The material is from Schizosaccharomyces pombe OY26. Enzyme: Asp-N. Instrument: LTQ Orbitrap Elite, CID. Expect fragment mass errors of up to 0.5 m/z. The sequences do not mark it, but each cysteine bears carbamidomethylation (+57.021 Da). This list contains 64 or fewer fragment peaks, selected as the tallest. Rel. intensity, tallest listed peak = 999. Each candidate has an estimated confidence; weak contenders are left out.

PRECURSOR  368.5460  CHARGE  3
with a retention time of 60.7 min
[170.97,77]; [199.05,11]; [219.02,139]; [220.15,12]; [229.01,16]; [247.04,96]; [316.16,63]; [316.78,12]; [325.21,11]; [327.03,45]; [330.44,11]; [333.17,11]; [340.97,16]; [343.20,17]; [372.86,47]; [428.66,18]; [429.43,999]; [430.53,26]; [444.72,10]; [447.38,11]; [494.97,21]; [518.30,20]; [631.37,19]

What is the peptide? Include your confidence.
1. DMLILNRTK - very strong

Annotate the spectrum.
429.43 y7 2+ | 219.02 a2 | 247.04 b2 | 316.16 y5 2+ | 372.86 y6 2+ | 494.97 y8 2+ | 518.30 y4

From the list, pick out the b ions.
b2.